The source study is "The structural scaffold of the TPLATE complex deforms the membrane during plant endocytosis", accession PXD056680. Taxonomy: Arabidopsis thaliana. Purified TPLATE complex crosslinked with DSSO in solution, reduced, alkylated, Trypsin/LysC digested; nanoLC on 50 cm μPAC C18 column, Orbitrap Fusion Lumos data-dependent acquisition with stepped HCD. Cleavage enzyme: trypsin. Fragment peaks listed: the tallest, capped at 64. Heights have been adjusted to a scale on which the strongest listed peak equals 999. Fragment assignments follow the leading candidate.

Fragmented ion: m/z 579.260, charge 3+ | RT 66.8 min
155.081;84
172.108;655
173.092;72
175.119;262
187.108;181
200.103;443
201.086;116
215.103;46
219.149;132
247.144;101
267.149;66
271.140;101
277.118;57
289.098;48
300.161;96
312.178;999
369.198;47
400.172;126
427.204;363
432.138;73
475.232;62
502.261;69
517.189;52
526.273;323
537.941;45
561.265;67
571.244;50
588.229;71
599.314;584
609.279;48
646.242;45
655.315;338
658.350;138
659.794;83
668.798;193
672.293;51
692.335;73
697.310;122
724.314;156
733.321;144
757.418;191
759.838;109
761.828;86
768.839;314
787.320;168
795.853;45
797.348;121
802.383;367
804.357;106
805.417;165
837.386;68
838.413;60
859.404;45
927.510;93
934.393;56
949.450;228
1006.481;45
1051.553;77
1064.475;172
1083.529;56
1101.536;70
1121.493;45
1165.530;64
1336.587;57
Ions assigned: 312.178 is y2; 172.108 is a2; 200.103 is b2; 802.383 is y6; 427.204 is y3; 655.315 is y5; 526.273 is y4; 768.839 is y13²⁺; 175.119 is y1; 949.450 is y7; 668.798 is y11²⁺; 187.108 is VD-CO internal; 1064.475 is y8; 787.320 is b8; 724.314 is y12-H2O²⁺; 733.321 is y12²⁺; 201.086 is AE internal; 759.838 is y13-H2O²⁺; 804.357 is y14²⁺; 271.140 is b3; 659.794 is y11-H2O²⁺; 173.092 is AE-CO internal; 1165.530 is y9; 475.232 is y7²⁺; 1336.587 is y11; 277.118 is FE internal; 934.393 is b9; 672.293 is b7; 571.244 is b6; 215.103 is VD internal
Peptide matches:
1. (+57.02)-AAAEGNTDFFEVDHR, probable, 85%
Mods: carbamidomethylation on the N-terminus | Molecular formula: C74H106N22O27 | Monoisotopic mass: 1734.7598 Da | Backbone bonds with an ion: 13 of 14 | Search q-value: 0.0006 | Residues whose order the peaks leave open: G5-N6